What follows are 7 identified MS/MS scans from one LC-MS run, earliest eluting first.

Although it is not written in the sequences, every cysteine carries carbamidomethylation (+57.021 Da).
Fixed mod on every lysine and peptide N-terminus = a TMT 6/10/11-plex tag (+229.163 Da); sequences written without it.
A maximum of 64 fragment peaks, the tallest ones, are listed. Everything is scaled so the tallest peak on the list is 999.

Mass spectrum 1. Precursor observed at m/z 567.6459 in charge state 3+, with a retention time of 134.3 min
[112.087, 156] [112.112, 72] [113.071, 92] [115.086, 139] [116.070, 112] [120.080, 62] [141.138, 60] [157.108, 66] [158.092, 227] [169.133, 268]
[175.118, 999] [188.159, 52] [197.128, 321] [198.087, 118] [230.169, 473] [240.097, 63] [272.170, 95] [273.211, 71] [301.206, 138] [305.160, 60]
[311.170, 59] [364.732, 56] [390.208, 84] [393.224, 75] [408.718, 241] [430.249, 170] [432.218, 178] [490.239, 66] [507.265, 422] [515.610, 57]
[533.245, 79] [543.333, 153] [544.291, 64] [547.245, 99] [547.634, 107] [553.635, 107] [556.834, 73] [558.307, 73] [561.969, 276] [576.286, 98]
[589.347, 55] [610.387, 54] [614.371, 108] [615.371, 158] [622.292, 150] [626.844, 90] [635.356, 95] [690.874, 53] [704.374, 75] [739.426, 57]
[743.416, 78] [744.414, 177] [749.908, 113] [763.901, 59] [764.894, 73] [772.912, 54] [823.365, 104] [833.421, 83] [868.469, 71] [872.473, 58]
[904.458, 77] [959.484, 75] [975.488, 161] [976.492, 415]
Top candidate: IRQEELRDQER - 90%
Elemental formula: C67[13C]4H122N23[15N]O24
Source protein: Cilia- and flagella-associated protein 45 (CFAP45, A8I9E8)
Taxon: Chlamydomonas reinhardtii
Annotation: y1 = 175.118; y3 = 432.218; y4 = 547.245; y6 2+ = 408.718; b8 2+ = 635.356; b10 2+ = 763.901; y1-H2O = 157.108; y1-NH3 = 158.092; b3-NH3 = 610.387; b4-NH3 = 739.426; b5-NH3 = 868.469; b8-NH3 2+ = 626.844; b9-NH3 2+ = 690.874; prec-NH3 3+ = 561.969; immonium R-NH3 = 112.087; whole tag = 230.169

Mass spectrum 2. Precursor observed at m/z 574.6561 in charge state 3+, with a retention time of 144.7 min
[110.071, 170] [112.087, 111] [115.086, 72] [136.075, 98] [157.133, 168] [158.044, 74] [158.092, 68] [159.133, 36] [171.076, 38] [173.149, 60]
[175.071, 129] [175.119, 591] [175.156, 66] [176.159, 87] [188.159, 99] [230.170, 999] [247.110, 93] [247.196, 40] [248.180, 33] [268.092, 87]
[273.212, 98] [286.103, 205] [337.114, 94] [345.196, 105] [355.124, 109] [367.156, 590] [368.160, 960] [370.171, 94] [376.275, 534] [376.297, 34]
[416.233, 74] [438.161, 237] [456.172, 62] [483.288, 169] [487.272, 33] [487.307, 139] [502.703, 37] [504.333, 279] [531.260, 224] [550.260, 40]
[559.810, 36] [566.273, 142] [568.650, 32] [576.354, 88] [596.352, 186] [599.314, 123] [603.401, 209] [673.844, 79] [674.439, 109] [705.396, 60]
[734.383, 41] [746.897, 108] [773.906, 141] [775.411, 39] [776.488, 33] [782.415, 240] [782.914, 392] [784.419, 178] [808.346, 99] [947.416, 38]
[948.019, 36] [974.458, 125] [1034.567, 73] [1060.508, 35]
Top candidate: GEDKEEAEK - 90%
Elemental formula: C65[13C]12H127N14[15N]3O26
Source protein: Elongation factor EF-3 (CHLRE_14g615950v5, A0A2K3CXL2)
Taxon: Chlamydomonas reinhardtii
Annotation: y1 = 376.275; y3 = 576.354; y4 = 705.396; y6 2+ = 596.352; b2 = 416.233; b3 = 531.260; b8 2+ = 673.844; y2-H2O = 487.307; prec-H2O 3+ = 568.650; whole tag = 230.170

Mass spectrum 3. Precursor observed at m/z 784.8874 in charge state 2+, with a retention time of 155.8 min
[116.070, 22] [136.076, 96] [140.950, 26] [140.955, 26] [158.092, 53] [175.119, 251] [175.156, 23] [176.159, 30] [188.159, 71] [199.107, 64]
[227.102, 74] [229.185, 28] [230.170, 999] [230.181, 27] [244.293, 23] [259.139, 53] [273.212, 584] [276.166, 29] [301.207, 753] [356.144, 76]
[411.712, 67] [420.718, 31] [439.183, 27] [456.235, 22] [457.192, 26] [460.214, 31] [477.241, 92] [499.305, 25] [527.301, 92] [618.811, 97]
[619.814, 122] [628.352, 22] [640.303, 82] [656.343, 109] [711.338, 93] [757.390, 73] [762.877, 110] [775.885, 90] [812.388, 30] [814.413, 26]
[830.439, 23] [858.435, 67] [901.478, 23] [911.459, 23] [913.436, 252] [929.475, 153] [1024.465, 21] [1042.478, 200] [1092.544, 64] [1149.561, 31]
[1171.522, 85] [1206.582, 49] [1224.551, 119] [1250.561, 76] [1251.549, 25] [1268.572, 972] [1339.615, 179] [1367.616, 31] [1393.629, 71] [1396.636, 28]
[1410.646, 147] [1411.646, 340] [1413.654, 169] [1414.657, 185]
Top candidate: APEETTAYGGSTR - 90%
Elemental formula: C63[13C]4H106N17[15N]O25
Source protein: 5'-nucleotidase (CHLRE_03g180450v5, A0A2K3DXP6)
Taxon: Chlamydomonas reinhardtii
Annotation: y1 = 175.119; y2 = 276.166; y5 = 477.241; y6 = 640.303; y7 = 711.338; y8 = 812.388; y9 = 913.436; y10 = 1042.478; y11 = 1171.522; y12 = 1268.572; b1 = 301.207; b3 = 527.301; b4 = 656.343; b5 = 757.390; b6 = 858.435; b7 = 929.475; b8 = 1092.544; b9 = 1149.561; b10 = 1206.582; y1-NH3 = 158.092; y2-NH3 = 259.139; y5-NH3 = 460.214; y10-H2O = 1024.465; y12-H2O = 1250.561; y12-NH3 = 1251.549; b7-H2O = 911.459; a1 = 273.212; a3 = 499.305; a4 = 628.352; a6 = 830.439; a7 = 901.478; prec-H2O 2+ = 775.885; int PE-CO = 199.107; int PE = 227.102; int PEE = 356.144; int PEET = 457.192; immonium Y = 136.076; whole tag = 230.170

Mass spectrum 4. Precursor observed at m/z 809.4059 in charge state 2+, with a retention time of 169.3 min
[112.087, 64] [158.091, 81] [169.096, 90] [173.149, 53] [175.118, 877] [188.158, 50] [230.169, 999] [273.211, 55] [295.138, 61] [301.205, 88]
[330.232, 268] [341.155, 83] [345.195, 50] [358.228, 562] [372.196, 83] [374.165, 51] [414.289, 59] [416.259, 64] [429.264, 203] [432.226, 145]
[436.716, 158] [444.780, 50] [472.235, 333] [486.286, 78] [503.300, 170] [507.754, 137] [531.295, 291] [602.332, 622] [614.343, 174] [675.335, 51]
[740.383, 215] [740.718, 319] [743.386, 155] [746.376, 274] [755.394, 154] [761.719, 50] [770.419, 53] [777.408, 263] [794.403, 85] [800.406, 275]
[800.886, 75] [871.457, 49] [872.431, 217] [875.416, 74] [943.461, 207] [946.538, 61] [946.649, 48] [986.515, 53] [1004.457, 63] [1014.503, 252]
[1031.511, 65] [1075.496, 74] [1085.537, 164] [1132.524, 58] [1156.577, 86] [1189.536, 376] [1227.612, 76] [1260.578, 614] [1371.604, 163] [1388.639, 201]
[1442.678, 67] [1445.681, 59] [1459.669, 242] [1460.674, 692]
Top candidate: QAGGAEEAAAAASER - 99%
Elemental formula: C62[13C]4H109N20[15N]O26
Source protein: Uncharacterized protein (CHLRE_06g275950v5, A0A2K3DNN1)
Taxon: Chlamydomonas reinhardtii
Annotation: y1 = 175.118; y7 = 675.335; y8 = 746.376; y9 = 875.416; y10 = 1004.457; y11 = 1075.496; y12 = 1132.524; y13 = 1189.536; y14 = 1260.578; b1 = 358.228; b2 = 429.264; b3 = 486.286; b5 = 614.343; b6 = 743.386; b7 = 872.431; b8 = 943.461; b9 = 1014.503; b10 = 1085.537; b11 = 1156.577; b12 = 1227.612; y1-NH3 = 158.091; y3-NH3 = 374.165; a1 = 330.232; prec-NH3 2+ = 800.886; immonium R-NH3 = 112.087; whole tag = 230.169

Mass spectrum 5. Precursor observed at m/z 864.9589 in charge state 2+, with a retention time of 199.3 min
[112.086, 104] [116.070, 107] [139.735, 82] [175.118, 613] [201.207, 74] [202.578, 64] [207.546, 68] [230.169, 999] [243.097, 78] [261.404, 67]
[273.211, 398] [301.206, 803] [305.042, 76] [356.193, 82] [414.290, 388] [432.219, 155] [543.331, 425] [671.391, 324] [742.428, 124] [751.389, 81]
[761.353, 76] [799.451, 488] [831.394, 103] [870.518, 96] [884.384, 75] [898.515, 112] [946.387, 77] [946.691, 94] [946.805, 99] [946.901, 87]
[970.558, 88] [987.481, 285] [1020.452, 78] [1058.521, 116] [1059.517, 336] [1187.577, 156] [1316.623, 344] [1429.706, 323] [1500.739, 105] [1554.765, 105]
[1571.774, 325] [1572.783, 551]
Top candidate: ALEQAGVAAGAEQER - 99%
Elemental formula: C69[13C]4H122N21[15N]O26
Source protein: type I protein arginine methyltransferase (CHLRE_02g141626v5, A0A2K3E4A6)
Taxon: Chlamydomonas reinhardtii
Annotation: y1 = 175.118; y3 = 432.219; y8 = 831.394; y10 = 987.481; y11 = 1058.521; b1 = 301.206; b2 = 414.290; b3 = 543.331; b4 = 671.391; b5 = 742.428; b6 = 799.451; b7 = 898.515; a1 = 273.211; a7 = 870.518; int QAGV = 356.193; immonium R-NH3 = 112.086; whole tag = 230.169

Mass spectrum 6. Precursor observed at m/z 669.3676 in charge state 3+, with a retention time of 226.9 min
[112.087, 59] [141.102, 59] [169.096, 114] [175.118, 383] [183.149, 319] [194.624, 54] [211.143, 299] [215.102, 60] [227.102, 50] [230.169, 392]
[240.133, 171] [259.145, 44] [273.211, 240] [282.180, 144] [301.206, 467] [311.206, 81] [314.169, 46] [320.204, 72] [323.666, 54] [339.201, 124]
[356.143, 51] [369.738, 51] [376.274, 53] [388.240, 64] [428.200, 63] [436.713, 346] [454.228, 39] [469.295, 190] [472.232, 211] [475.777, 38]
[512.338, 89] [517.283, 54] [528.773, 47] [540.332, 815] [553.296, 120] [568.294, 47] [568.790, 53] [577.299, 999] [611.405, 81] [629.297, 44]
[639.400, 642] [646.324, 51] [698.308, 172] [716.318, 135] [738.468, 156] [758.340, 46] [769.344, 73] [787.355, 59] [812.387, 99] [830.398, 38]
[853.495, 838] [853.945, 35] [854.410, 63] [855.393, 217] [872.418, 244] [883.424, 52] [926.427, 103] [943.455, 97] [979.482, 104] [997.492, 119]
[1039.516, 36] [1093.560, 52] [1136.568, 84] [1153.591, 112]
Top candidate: APAAVVDPLAPEEEGRR - 99%
Elemental formula: C84[13C]4H145N24[15N]O28
Source protein: Uncharacterized protein (CHLRE_01g025400v5, A0A2K3E6E5)
Taxon: Chlamydomonas reinhardtii
Annotation: y1 = 175.118; y3 = 388.240; y3 2+ = 194.624; y4 = 517.283; y4 2+ = 259.145; y5 = 646.324; y5 2+ = 323.666; y7 = 872.418; y7 2+ = 436.713; y8 = 943.455; y8 2+ = 472.232; y9 2+ = 528.773; y10 = 1153.591; y10 2+ = 577.299; b1 = 301.206; b3 = 469.295; b4 = 540.332; b5 = 639.400; b6 = 738.468; b7 = 853.495; y5-NH3 = 629.297; y6-NH3 = 758.340; y7-H2O = 854.410; y7-NH3 = 855.393; y7-NH3 2+ = 428.200; y8-NH3 = 926.427; y9-NH3 = 1039.516; y10-NH3 = 1136.568; y10-H2O 2+ = 568.294; y10-NH3 2+ = 568.790; a1 = 273.211; a4 = 512.338; a5 = 611.405; int PA-CO = 141.102; int PA = 169.096; int PL-CO = 183.149; int PL = 211.143; int VD = 215.102; int PE = 227.102; int PAA = 240.133; int PLA = 282.180; int VVD = 314.169; int PAAV = 339.201; int PEE = 356.143; int PAAVVD = 553.296; int PEEEGR = 698.308; immonium R-NH3 = 112.087; whole tag = 230.169

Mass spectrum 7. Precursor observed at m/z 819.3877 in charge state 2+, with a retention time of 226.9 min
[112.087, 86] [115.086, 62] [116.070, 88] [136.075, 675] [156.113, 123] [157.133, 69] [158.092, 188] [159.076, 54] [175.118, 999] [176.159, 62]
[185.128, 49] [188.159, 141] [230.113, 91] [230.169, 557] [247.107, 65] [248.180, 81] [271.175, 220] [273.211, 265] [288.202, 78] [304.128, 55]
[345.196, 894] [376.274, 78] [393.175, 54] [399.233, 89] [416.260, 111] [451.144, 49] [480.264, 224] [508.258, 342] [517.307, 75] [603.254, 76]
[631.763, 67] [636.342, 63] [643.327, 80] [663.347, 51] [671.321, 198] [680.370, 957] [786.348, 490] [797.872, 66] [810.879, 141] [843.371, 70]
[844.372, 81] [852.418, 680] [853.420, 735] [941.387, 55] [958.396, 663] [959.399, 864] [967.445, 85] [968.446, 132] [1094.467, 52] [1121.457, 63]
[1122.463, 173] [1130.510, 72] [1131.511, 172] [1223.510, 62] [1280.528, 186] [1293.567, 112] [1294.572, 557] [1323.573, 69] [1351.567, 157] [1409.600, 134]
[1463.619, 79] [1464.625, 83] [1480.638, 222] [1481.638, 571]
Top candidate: DYYDGDYTGAIR - 99%
Elemental formula: C70[13C]4H105N16[15N]O25
Source protein: Heterokaryon incompatibility domain-containing protein (CHLRE_08g358564v5, A0A2K3DGA6)
Taxon: Chlamydomonas reinhardtii
Annotation: y1 = 175.118; y2 = 288.202; y4 = 416.260; y5 = 517.307; y6 = 680.370; y8 = 852.418; y9 = 967.445; y10 = 1130.510; y11 = 1293.567; b1 = 345.196; b2 = 508.258; b3 = 671.321; b4 = 786.348; b5 = 843.371; b6 = 958.396; b7 = 1121.457; y1-NH3 = 158.092; y2-NH3 = 271.175; y4-NH3 = 399.233; y6-NH3 = 663.347; a2 = 480.264; a3 = 643.327; int AI-CO = 157.133; int TG = 159.076; int AI = 185.128; int TGA = 230.113; int YTGA = 393.175; int YDGD = 451.144; immonium R-NH3 = 112.087; immonium Y = 136.075; whole tag = 230.169; y8 isotope = 853.420

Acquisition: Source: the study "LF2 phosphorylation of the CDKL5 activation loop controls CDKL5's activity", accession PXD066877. The origin of the sample is Chlamydomonas reinhardtii. Conditions of this sample: method: TMT 6-plex, Q Exactive Plus. The protease used was trypsin. How were the ions fragmented? By HCD.